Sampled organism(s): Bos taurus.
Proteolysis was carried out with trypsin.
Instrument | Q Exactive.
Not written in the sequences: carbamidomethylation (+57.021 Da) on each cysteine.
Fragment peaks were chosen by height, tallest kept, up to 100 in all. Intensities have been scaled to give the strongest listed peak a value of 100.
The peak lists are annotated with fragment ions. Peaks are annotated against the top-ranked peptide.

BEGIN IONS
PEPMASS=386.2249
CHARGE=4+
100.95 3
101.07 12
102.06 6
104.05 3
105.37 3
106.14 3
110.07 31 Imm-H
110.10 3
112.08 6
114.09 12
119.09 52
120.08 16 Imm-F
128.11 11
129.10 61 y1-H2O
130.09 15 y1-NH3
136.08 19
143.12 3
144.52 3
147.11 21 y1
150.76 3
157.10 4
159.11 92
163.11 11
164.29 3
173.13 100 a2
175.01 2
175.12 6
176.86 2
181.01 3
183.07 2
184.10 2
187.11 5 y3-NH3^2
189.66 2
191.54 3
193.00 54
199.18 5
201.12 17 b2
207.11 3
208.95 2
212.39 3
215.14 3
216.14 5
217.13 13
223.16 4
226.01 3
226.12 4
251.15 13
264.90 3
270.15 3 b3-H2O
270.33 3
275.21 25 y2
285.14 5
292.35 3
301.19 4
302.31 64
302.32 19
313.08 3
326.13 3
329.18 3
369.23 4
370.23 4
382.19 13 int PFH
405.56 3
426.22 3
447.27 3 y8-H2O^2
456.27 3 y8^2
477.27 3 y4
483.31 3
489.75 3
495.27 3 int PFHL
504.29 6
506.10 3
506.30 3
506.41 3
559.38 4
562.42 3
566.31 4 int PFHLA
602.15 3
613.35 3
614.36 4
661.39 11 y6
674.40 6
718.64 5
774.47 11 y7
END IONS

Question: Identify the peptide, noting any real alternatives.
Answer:
  TVSVPFHLALSDKK - secure, 99%